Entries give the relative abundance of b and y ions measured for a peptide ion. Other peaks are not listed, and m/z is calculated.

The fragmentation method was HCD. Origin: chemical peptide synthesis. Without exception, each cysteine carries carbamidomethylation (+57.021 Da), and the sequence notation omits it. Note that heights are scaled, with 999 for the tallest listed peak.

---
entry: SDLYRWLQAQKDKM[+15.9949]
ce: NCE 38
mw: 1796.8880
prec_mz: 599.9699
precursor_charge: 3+
mz_values: [166.0532,203.0663,294.1482,316.1503,368.6866,409.1751,411.2007,467.7427,531.7720,537.2701,567.2905,631.3198,635.3148,660.3481,665.3287,736.3658,741.8798,752.8808,798.4218,816.9283,821.3940,855.9352,864.4244,934.4781,1062.5367,1133.5739,1261.6324]
intensity_values: [999,838,616,252,50,515,81,71,71,555,50,30,949,212,151,504,293,50,192,40,666,81,111,585,252,91,71]
ann: ["y1","b2","y2","b3","y6 2+","y3","b6 2+","b7 2+","b8 2+","y4","b9 2+","b10 2+","b5","y10 2+","y5","y6","y11 2+","b12 2+","y12 2+","b13 2+","b6","y13 2+","y7","b7","b8","b9","b10"]

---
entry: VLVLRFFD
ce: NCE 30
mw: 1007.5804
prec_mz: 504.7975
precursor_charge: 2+
mz_values: [134.0448,213.1598,281.1132,312.2282,398.7213,581.4133,584.2827,697.3668,728.4818,796.4352,875.5502,909.5193]
intensity_values: [20,390,20,30,30,10,80,390,40,999,10,180]
ann: ["y1","b2","y2","b3","y6 2+","b5","y4","y5","b6","y6","b7","y7"]

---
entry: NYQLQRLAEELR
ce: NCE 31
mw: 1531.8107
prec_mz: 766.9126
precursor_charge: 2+
mz_values: [175.1190,278.1135,288.2030,406.1721,417.2456,507.7882,519.2562,546.2882,558.7935,564.3302,617.3253,623.3148,628.3595,647.3148,709.8912,730.4094,803.4158,916.4999,987.5370,1116.5796,1245.6222,1358.7063]
intensity_values: [400,100,999,190,220,20,60,50,30,30,100,50,30,10,40,130,60,40,50,170,470,130]
ann: ["y1","b2","y2","b3","y3","y8 2+","b4","y4","b9 2+","y9 2+","y5","b10 2+","y10 2+","b5","y11 2+","y6","b6","b7","b8","b9","b10","b11"]

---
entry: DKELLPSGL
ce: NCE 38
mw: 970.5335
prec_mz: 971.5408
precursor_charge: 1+
mz_values: [132.1019,189.1234,244.1292,276.1554,373.1718,373.2082,486.2558,599.3399]
intensity_values: [70,80,589,290,789,719,999,220]
ann: ["y1","y2","b2","y3","b3","y4","b4","b5"]

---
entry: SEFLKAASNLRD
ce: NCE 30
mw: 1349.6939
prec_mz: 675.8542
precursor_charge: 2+
mz_values: [217.0819,364.1503,437.7407,477.2344,494.2827,517.2729,567.8170,604.3049,605.3293,609.3355,632.3383,675.3420,676.3665,746.3792,874.4741,987.5582,1134.6266]
intensity_values: [130,290,80,50,50,20,130,70,20,40,10,230,999,350,200,50,20]
ann: ["b2","b3","y8 2+","b4","y9 2+","y4","y10 2+","y5","b5","b11 2+","y11 2+","y6","b6","y7","y8","y9","y10"]

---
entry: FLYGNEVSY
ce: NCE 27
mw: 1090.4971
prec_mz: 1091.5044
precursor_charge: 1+
mz_values: [182.0812,261.1598,269.1132,368.1816,424.2231,497.2242,595.2875,668.2886,724.3301,823.3985,831.3519,910.4305,944.4360]
intensity_values: [40,569,150,100,230,50,250,80,999,410,260,120,20]
ann: ["y1","b2","y2","y3","b3","y4","b5","y6","b6","b7","y7","b8","y8"]

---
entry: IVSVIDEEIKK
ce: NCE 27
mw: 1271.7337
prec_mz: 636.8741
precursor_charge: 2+
mz_values: [147.1128,213.1598,275.2078,300.1918,388.2918,399.2602,437.7477,487.2819,512.3442,517.3344,530.7979,580.3321,627.3712,646.3770,761.4039,874.4880,973.5565,1060.5885,1159.6569]
intensity_values: [40,400,40,120,30,50,30,20,20,20,440,160,20,80,180,350,110,999,50]
ann: ["y1","b2","y2","b3","y3","b4","y7 2+","y8 2+","b5","y4","y9 2+","y10 2+","b6","y5","y6","y7","y8","y9","y10"]